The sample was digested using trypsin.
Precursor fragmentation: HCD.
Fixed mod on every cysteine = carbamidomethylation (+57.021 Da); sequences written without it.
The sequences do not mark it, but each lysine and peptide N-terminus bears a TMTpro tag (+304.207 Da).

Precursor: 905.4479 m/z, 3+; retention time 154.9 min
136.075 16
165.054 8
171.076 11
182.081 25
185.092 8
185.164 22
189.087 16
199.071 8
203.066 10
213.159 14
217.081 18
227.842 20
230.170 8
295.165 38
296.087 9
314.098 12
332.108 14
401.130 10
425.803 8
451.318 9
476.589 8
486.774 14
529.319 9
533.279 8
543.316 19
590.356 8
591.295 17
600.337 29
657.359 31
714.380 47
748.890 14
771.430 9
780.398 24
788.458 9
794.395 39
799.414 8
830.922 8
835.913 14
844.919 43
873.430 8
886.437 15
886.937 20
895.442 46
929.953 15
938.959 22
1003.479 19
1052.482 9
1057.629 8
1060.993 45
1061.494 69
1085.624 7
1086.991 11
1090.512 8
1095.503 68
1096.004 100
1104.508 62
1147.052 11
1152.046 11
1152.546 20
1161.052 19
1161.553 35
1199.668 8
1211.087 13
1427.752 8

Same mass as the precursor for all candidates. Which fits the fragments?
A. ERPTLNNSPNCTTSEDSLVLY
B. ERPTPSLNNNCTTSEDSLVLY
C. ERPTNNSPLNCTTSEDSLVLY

B, that is, ERPTPSLNNNCTTSEDSLVLY.

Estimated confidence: 99%
Peak identities:
| m/z | ion |
|---|---|
| 182.081 | y1 |
| 295.165 | y2 |
| 590.356 | b2 |
| 788.458 | b4 |
| 486.774 | b6++ |
| 1085.624 | b7 |
| 543.316 | b7++ |
| 1199.668 | b8 |
| 600.337 | b8++ |
| 657.359 | b9++ |
| 1427.752 | b10 |
| 714.380 | b10++ |
| 794.395 | b11++ |
| 844.919 | b12++ |
| 895.442 | b13++ |
| 938.959 | b14++ |
| 1003.479 | b15++ |
| 1060.993 | b16++ |
| 1104.508 | b17++ |
| 1161.052 | b18++ |
| 771.430 | b4-NH3 |
| 835.913 | b12-H2O++ |
| 886.437 | b13-H2O++ |
| 886.937 | b13-NH3++ |
| 929.953 | b14-H2O++ |
| 1052.482 | b16-NH3++ |
| 1095.503 | b17-H2O++ |
| 1096.004 | b17-NH3++ |
| 1152.046 | b18-H2O++ |
| 1152.546 | b18-NH3++ |
| 1057.629 | a7 |
| 171.076 | int. TS-H2O |
| 185.092 | int. PS |
| 185.164 | int. LV-CO |
| 189.087 | int. TS |
| 199.071 | int. SE-H2O |
| 203.066 | int. DS |
| 213.159 | int. LV |
| 217.081 | int. SE |
| 314.098 | int. SED-H2O |
| 332.108 | int. SED |
| 136.075 | Imm-Y |
| 1061.494 | b16++ iso1 |
| 1161.553 | b18++ iso1 |